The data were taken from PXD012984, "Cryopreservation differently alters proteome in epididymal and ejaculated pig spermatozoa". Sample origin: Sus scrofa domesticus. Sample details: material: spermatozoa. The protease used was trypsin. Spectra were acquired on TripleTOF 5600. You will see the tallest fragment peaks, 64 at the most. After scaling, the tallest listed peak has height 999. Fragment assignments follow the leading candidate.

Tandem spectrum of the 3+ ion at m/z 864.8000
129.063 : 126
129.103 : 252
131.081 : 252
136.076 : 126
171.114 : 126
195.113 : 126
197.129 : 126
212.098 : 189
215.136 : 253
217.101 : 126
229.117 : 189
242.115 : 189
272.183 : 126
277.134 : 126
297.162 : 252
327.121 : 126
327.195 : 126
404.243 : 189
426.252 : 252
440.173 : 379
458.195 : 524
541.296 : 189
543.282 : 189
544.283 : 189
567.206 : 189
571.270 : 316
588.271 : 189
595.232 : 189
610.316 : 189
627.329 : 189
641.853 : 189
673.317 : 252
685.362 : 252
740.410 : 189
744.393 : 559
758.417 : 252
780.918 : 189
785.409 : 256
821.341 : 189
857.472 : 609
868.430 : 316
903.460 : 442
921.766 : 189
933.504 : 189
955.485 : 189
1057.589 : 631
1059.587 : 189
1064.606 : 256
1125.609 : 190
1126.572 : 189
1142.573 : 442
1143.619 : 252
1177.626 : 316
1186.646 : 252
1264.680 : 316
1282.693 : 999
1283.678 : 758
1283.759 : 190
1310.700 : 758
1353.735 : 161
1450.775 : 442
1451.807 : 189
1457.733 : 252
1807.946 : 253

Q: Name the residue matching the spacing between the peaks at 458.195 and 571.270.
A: A difference of 113.075 is observed; it matches leucine or isoleucine (L/I), residue mass 113.084.

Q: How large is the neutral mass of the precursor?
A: 2591.378 Da, i.e. (m/z − 1.00728) × 3.

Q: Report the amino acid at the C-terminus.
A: That is arginine (R).

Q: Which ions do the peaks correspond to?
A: 242.115 b(2), 440.173 b(4)-H2O, 458.195 b(4), 543.282 a(5), 571.270 b(5), 641.853 y(11)²⁺, 744.393 y(6), 780.918 y(14)-H2O²⁺, 785.409 b(7), 857.472 y(7), 868.430 b(8)-H2O, 1057.589 y(9), 1059.587 y(19)-NH3²⁺, 1125.609 y(20)²⁺, 1264.680 y(11)-H2O, 1282.693 y(11), 1310.700 b(12), 1353.735 y(12), 1450.775 y(13)

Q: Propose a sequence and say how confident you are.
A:
- (ac)-AQTDILTTKQPAPQTVLAC(cam)QLPR | very strong, 99%